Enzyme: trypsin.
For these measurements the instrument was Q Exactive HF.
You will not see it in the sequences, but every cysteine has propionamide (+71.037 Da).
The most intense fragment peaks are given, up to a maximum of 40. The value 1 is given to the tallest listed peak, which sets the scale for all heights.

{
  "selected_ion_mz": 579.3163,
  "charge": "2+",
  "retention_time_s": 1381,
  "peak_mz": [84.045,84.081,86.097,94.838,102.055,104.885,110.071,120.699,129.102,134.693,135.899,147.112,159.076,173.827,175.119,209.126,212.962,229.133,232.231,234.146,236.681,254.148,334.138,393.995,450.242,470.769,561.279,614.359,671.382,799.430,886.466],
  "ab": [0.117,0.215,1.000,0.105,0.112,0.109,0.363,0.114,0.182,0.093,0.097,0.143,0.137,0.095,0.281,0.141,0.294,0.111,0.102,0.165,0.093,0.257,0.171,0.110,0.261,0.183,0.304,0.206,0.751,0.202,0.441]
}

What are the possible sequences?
{"ASISQGPVTAAR": "99%"}

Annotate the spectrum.
84.045 = imm(Q-NH3) | 86.097 = imm(L/I) | 159.076 = b2 | 175.119 = y1 | 229.133 = y2-NH3 | 254.148 = b3-H2O | 614.359 = y6 | 671.382 = y7 | 799.430 = y8 | 886.466 = y9

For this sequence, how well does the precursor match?
Compared with the calculated m/z (579.3173), the error amounts to -1.7 ppm.

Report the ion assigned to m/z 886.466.
The signal at m/z 886.466 corresponds to y9, namely the last 9 residues (SQGPVTAAR), charge 1+.